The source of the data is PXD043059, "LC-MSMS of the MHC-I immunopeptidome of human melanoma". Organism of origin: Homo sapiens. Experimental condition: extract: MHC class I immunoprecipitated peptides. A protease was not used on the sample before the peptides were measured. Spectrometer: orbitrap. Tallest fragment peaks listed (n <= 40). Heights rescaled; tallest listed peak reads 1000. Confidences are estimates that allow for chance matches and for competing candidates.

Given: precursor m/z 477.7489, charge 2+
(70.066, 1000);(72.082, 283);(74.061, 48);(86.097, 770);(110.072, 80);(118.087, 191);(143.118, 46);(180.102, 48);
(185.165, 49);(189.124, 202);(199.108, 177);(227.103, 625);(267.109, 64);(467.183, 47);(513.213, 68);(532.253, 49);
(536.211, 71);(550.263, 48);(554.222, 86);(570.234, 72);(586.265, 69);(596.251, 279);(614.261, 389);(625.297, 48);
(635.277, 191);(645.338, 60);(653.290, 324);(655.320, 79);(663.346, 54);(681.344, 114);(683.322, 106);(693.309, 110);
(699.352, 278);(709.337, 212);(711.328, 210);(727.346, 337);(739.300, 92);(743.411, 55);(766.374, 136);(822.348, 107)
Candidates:
  HEAESVLAV	0.99
Chemical formula: C41H67N11O15
Calculated monoisotopic mass: 953.4818 Da
Bonds covered: 5 of 8
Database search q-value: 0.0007
From protein: Unconventional myosin-Ib (MYO1B, O43795)
Location: 266-274
Observed mass: 953.483 Da
Annotated peaks: 86.097 imm(L/I); 653.290 b6; 72.082 imm(V); 189.124 y2; 635.277 b6-H2O; 118.087 y1; 766.374 b7; 554.222 b5; 110.072 imm(H); 536.211 b5-H2O; 267.109 b2; 625.297 a6